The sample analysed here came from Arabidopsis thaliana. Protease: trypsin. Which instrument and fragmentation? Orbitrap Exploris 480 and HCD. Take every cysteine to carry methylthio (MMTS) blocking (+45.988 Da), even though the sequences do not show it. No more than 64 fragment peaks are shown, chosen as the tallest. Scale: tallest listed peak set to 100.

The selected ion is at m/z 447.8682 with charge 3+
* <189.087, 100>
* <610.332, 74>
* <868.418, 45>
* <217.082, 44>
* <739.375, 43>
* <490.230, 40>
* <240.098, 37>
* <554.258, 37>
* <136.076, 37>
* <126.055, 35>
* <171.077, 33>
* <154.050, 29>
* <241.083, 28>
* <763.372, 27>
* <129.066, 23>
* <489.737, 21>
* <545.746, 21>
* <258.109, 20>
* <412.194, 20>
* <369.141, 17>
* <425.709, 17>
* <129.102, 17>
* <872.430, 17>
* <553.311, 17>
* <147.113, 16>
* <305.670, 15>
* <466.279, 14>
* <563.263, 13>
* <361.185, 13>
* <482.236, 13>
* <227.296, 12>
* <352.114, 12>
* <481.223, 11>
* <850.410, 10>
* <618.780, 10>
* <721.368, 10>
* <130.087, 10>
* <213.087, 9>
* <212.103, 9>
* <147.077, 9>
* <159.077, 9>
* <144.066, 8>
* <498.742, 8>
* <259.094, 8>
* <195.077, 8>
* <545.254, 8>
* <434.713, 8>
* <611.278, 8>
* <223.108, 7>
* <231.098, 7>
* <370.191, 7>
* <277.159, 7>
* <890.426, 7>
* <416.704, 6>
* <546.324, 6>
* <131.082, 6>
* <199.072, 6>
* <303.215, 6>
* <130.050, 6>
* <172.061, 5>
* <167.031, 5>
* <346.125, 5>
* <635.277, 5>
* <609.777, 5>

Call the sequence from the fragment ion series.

The neutral mass calculated from the precursor m/z 447.8682 and charge 3+ is 1340.583 Da.

Starting from water plus a proton (19.018), the y series reads from the C-terminus:
y1 147.113: +128.095 = K
y2 303.215: +156.102 = R
y3 466.279: +163.064 = Y
y4 553.311: +87.032 = S
y5 610.332: +57.021 = G
y6 739.375: +129.043 = E
y7 868.418: +129.043 = E
Between the last y ion and the whole peptide (MH+): 473.17 = an unread stretch

Reading the b ions from the N-terminus, with a proton (1.007) as the start:
b2 217.082: +216.075 = a mass that would fit D + T, or E + S
b3 346.125: +129.043 = E

Given the precursor mass, the b ion at 346.125 and the y ion at 868.418 break bonds that are 128.05 apart: Q

Partial sequence: <gap 216.075>EQEEGSYRK.

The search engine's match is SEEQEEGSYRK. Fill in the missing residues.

216.075 = SE (calculated 216.075)
The whole peptide comes to 1340.584 Da, against 1340.583 measured.

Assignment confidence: almost certain, 99%
Peak assignments: y1-H2O+ (129.102); y1-NH3+ (130.087); imm(Y) (136.076); y1+ (147.113); a2+ (189.087); b2-H2O+ (199.072); b2+ (217.082); internal-EE-CO (231.098); internal-EQ-H2O (240.098); internal-EE-H2O (241.083); internal-EQ (258.109); internal-EE (259.094); y4++ (277.159); y2+ (303.215); y5++ (305.670); b3+ (346.125); y6-H2O++ (361.185); y6++ (370.191); y7-H2O++ (425.709); y7++ (434.713); y3+ (466.279); y8-H2O++ (489.737); y8-NH3++ (490.230); y8++ (498.742); y4+ (553.311); y9-H2O++ (554.258); y9++ (563.263); y5+ (610.332); y10-H2O++ (618.780); y6-H2O+ (721.368); y6+ (739.375); y7-H2O+ (850.410); y7+ (868.418)